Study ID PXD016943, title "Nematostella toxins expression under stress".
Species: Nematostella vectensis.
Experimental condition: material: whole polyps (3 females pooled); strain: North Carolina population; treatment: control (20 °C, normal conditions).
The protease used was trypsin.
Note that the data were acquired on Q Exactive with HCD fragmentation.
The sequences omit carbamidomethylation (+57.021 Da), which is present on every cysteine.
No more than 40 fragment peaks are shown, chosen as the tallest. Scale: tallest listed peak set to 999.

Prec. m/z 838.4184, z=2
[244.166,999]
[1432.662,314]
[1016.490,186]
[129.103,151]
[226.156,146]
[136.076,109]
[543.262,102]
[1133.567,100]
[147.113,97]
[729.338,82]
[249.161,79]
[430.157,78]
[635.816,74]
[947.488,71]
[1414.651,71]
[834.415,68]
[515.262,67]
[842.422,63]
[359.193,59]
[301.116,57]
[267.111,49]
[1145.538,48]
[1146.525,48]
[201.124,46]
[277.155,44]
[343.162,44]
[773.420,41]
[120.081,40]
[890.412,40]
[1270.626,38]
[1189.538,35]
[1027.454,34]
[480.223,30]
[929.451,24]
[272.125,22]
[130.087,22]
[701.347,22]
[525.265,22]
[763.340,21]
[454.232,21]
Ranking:
1) YLEHWLSMEKDPK (0.99)
Formula: C77H114N18O22S
Theoretical neutral mass: 1674.8076 Da
Mass error: +8.7 ppm
Matched intensity: 78%
Organism: Nematostella vectensis
Precursor neutral mass: 1674.822 Da
Stretches of unproven order: Y1-L2, M8-E9
Fragment assignments: 129.103 [y1-H2O], 130.087 [y1-NH3], 136.076 [imm(Y)], 147.113 [y1], 201.124 [LS internal], 226.156 [y2-H2O], 244.166 [y2], 249.161 [a2], 267.111 [EH internal], 277.155 [b2], 359.193 [y3], 515.262 [a4], 543.262 [b4], 635.816 [y10++], 701.347 [a5], 729.338 [b5], 842.422 [b6], 929.451 [b7], 947.488 [y8], 1133.567 [y9], 1189.538 [b9], 1270.626 [y10], 1414.651 [b11-H2O], 1432.662 [b11]